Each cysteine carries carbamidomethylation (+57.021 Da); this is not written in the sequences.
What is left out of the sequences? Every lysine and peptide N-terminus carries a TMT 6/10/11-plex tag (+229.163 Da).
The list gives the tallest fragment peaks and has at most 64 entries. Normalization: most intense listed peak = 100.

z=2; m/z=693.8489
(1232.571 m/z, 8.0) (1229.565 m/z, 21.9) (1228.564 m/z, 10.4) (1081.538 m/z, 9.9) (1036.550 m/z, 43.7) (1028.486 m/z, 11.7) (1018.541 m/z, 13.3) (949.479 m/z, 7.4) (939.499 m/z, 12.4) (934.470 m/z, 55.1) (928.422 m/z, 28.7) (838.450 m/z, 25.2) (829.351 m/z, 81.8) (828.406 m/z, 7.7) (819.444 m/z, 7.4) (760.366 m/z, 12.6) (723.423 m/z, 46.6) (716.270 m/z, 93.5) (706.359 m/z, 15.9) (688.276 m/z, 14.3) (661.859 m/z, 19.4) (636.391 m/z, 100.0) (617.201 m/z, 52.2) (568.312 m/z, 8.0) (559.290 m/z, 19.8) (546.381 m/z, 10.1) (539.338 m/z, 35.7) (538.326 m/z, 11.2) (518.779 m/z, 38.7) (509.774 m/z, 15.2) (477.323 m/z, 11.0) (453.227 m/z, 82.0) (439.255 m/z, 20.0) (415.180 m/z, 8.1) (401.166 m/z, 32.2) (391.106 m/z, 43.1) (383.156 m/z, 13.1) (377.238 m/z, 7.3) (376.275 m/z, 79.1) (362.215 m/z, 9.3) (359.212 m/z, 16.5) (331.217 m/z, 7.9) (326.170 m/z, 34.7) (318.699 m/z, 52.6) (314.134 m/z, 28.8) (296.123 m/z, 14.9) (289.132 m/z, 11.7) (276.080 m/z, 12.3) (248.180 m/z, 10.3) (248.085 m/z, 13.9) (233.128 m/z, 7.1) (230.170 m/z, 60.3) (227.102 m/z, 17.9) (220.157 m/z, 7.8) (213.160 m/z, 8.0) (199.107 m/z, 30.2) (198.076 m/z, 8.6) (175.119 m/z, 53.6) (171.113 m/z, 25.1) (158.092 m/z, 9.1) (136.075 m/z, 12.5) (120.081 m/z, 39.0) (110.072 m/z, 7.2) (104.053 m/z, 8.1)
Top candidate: EAEFLDFMR (99%)
PTMs: only the fixed ones; Formula: C60[13C]4H96N13[15N]O18S; Precursor error: -1.4 ppm; Matched intensity: 25%; Organism: Oceanidesulfovibrio marinus; Precursor neutral mass: 1385.683 Da
Peak annotations: 104.053 is Imm-M, 120.081 is Imm-F, 158.092 is y1-NH3, 175.119 is y1, 230.170 is tag ion, 289.132 is y2-NH3, 331.217 is a1, 359.212 is b1, 453.227 is y3, 559.290 is b3, 706.359 is b4, 819.444 is b5, 828.406 is y6, 934.470 is b6, 1028.486 is y8, 1081.538 is b7

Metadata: Organism of origin: Oceanidesulfovibrio marinus. The sample: run type: fraction series; strain: CS1; material: cells. Proteins were digested with trypsin. Instrument: Q Exactive Plus (fragmentation by HCD).